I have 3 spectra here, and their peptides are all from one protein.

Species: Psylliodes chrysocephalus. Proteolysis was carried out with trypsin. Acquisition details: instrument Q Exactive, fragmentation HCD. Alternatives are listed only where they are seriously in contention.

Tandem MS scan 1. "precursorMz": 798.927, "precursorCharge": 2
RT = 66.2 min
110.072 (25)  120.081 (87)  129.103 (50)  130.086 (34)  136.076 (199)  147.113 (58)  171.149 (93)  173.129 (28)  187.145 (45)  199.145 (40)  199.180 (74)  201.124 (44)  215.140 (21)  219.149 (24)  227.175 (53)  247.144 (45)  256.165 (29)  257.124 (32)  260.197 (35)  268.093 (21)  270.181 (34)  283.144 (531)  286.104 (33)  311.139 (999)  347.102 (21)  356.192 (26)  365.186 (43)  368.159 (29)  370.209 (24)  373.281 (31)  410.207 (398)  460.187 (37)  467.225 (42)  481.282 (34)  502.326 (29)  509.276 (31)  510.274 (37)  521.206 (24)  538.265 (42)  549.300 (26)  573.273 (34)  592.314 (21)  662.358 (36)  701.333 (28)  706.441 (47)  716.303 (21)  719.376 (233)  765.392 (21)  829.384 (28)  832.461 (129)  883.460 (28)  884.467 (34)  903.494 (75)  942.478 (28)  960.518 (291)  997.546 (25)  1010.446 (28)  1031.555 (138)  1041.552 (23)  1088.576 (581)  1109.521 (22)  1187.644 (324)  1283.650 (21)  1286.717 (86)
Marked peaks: 311.139 -> b2 | 1088.576 -> y11 | 283.144 -> a2 | 410.207 -> b3 | 1187.644 -> y12 | 960.518 -> y9 | 719.376 -> y6 | 136.076 -> Imm-Y | 1031.555 -> y10 | 832.461 -> y7 | 171.149 -> VV-CO internal | 120.081 -> Imm-F | 1286.717 -> y13 | 903.494 -> y8 | 199.180 -> LL-CO internal | 147.113 -> y1 | 227.175 -> LL internal | 129.103 -> y1-H2O | 247.144 -> FV internal | 199.145 -> VV internal | 460.187 -> IGC(+57.02)E internal | 662.358 -> y5 | 260.197 -> y2 | 481.282 -> a4 | 130.086 -> y1-NH3 | 257.124 -> GAGA internal | 373.281 -> y3 | 509.276 -> b4 | 256.165 -> VVG internal | 502.326 -> y4 | 219.149 -> FV-CO internal | 765.392 -> b8 | 347.102 -> GC(+57.02)E internal
Candidate: YFVVGAGAIGC(+57.02)ELLK, probability 99%

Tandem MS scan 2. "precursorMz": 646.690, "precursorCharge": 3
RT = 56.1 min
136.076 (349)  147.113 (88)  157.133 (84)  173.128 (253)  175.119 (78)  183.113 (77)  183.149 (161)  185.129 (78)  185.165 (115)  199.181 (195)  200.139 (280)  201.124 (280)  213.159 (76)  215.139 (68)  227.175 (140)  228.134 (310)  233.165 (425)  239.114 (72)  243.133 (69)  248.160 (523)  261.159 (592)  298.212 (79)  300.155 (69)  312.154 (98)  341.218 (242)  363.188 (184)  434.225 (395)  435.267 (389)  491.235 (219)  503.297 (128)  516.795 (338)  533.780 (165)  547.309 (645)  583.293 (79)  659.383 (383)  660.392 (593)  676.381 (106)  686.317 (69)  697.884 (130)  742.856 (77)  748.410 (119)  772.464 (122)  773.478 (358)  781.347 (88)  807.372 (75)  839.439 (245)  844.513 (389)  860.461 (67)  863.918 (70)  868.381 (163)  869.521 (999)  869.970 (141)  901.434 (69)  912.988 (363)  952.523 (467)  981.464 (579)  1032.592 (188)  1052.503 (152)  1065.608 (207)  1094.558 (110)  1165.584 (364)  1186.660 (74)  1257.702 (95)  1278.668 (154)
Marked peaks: 547.309 -> y5 | 660.392 -> y6 | 981.464 -> b9 | 248.160 -> y2 | 434.225 -> y4 | 844.513 -> y8 | 1165.584 -> b11 | 912.988 -> y17(2+) | 773.478 -> y7 | 201.124 -> b2 | 173.128 -> a2 | 491.235 -> b9(2+) | 199.181 -> LI-CO internal | 363.188 -> y3 | 1278.668 -> b12 | 227.175 -> LI internal | 697.884 -> y13(2+) | 748.410 -> y14(2+) | 312.154 -> b3-H2O | 1257.702 -> y12 | 147.113 -> y1 | 157.133 -> IA-CO internal | 298.212 -> IAL internal | 583.293 -> b11(2+) | 185.129 -> IA internal | 183.113 -> b2-H2O | 1186.660 -> y11 | 239.114 -> TH internal | 300.155 -> DIA internal | 243.133 -> EI internal | 215.139 -> IT internal | 860.461 -> y16-H2O(2+)
Candidate: ISEITHANDIALIIADTK, probability 99%
Probable second peptide in the scan: FLYPIGVSAVAR, charge 2, m/z 646.87; its peaks: 175.119 -> y1 | 261.159 -> b2 | 503.297 -> y5 | 659.383 -> y7 | 772.464 -> y8 | 869.521 -> y9

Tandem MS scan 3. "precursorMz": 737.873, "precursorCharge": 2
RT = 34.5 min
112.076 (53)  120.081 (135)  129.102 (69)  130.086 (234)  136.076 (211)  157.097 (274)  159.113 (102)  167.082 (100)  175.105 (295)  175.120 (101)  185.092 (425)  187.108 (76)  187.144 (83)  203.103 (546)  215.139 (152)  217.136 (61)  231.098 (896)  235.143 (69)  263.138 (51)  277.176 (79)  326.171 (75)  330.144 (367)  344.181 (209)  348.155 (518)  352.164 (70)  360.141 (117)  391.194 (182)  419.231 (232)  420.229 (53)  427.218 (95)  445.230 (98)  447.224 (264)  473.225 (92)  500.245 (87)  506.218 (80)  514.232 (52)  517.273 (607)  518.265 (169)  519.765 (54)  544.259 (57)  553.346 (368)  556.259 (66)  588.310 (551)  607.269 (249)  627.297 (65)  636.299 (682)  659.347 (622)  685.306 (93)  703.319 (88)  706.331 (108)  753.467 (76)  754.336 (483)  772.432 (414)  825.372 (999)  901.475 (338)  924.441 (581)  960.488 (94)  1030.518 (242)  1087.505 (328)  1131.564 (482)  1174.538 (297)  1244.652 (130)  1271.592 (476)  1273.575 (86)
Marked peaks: 231.098 -> b2 | 659.347 -> y7 | 517.273 -> y5 | 588.310 -> y6 | 203.103 -> a2 | 1131.564 -> y11 | 772.432 -> y8 | 901.475 -> y9 | 1030.518 -> y10 | 344.181 -> b3 | 1244.652 -> y12 | 360.141 -> TEE internal | 175.120 -> y1 | 445.230 -> b4 | 427.218 -> b4-H2O | 685.306 -> b6-H2O | 473.225 -> EITE internal | 703.319 -> b6 | 500.245 -> y5-NH3 | 326.171 -> b3-H2O | 556.259 -> b5-H2O
Candidate: TEITEELAAPTGSR, probability 99%

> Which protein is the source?
E1 ubiquitin-activating enzyme (PSYICH_LOCUS677, A0A9P0CED6).

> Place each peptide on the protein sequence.
ISEITHANDIALIIADTK (168-185), TEITEELAAPTGSR (427-440), YFVVGAGAIGCELLK (461-475).

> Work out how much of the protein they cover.
Coverage: 47 of 1041 residues, 5%.